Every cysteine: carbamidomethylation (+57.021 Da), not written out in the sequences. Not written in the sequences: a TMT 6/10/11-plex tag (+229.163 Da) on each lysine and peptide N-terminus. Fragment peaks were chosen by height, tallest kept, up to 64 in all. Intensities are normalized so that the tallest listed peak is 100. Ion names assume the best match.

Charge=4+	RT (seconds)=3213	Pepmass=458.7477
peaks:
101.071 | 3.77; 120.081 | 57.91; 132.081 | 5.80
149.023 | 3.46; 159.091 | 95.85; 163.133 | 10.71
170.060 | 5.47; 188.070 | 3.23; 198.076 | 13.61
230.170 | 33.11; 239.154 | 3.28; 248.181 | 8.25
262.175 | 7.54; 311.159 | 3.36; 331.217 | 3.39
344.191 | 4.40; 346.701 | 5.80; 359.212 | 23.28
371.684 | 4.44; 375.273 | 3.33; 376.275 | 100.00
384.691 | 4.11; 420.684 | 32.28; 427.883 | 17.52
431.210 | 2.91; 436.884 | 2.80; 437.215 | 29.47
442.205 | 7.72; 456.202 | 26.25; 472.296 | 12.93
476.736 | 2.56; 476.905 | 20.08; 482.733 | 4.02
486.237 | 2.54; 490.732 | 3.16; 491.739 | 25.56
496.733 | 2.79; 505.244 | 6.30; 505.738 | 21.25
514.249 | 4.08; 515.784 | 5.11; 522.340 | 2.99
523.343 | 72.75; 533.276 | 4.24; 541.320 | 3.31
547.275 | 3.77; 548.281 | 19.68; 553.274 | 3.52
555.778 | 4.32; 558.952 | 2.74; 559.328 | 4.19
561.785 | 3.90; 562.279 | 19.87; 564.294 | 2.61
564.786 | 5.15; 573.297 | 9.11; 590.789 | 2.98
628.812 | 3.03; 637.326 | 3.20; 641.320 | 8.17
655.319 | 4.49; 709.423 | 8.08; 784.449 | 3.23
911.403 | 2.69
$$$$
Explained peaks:
376.275,y1 +K
523.343,y2 +F
262.175,y2^2+
709.423,y3 +W
573.297,y7^2+
637.326,y8^2+ +Q
359.212,b1 +E
472.296,b2 +L
559.328,b3 +S
911.403,b6 +QD[Cation:Ca]A
346.701,y3-NH3^2+
564.294,y7-H2O^2+
564.786,y7-NH3^2+
628.812,y8-NH3^2+
541.320,b3-H2O
331.217,a1
101.071,Imm-Q
120.081,Imm-F
159.091,Imm-W
230.170,intact tag
Putative IDs:
- ELSQDAVLWFK plus a calcium ion in place of two protons (+37.947 Da), site not determined [strong, 90%]
Species: Oceanidesulfovibrio marinus

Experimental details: Sampled organism(s): Oceanidesulfovibrio marinus. Sample details: run type: fraction series; strain: CS1; material: cells. Protease for the digest: trypsin. Fragment spectra were generated by HCD and measured on Q Exactive Plus.